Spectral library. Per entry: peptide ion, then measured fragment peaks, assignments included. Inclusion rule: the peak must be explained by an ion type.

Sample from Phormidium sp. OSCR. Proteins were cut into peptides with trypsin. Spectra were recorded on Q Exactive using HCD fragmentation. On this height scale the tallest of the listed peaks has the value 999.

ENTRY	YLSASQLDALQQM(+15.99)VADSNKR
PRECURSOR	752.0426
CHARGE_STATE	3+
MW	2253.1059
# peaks
159.076;69 = internal SA
175.119;184 = y1
201.123;58 = internal LS
216.097;75 = internal SQ
249.159;999 = a2
277.154;276 = b2
303.213;176 = y2
346.175;116 = b3-H2O
364.187;87 = b3
504.292;106 = y4
619.315;88 = y5
688.849;68 = y12++
690.352;137 = y6
746.367;92 = y13++
763.402;63 = b7
789.422;81 = y7
802.903;81 = y14++
858.424;59 = y15-NH3++
878.447;60 = y16-CH4SO++
910.453;69 = y16++
910.953;111 = y16++ isotope
936.449;80 = y8
957.487;130 = y18-CH4SO++
989.487;264 = y18++
1064.509;80 = y9
1192.569;88 = y10
//
Estimated probability: 99%